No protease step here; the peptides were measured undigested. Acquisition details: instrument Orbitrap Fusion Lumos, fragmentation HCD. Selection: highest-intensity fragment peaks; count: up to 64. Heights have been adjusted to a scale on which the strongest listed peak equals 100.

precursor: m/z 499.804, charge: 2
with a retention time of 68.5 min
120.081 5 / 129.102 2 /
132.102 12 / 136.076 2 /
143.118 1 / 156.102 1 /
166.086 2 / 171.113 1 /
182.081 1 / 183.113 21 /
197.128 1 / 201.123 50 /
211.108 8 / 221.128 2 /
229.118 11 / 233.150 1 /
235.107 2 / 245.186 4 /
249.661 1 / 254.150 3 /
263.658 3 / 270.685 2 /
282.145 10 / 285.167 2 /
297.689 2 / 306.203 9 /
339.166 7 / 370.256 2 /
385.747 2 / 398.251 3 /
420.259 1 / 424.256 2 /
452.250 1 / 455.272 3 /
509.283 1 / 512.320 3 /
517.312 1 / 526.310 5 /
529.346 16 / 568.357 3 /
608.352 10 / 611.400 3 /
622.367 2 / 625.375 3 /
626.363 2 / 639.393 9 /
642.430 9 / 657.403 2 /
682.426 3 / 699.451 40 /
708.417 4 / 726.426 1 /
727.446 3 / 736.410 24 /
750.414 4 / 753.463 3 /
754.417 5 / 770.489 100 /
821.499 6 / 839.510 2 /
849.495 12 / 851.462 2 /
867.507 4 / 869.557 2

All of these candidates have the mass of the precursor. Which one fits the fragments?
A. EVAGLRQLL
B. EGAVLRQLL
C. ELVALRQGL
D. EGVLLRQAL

A: EVAGLRQLL.

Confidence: 0.99
Matched peaks: y1 at 132.102, internal-VA-CO at 143.118, internal-VA at 171.113, a2 at 201.123, b2-H2O at 211.108, b2 at 229.118, y2 at 245.186, b3-H2O at 282.145, internal-RQ at 285.167, b4-H2O at 339.166, y7^2 at 385.747, internal-LRQ at 398.251, b5-H2O at 452.250, internal-GLRQ at 455.272, y4-NH3 at 512.320, y4 at 529.346, b6-H2O at 608.352, b6 at 626.363, y5 at 642.430, y6-NH3 at 682.426, y6 at 699.451, a7 at 726.426, b7-H2O at 736.410, y7-NH3 at 753.463, b7 at 754.417, y7 at 770.489, a8 at 839.510, b8-H2O at 849.495, b8 at 867.507, y8 at 869.557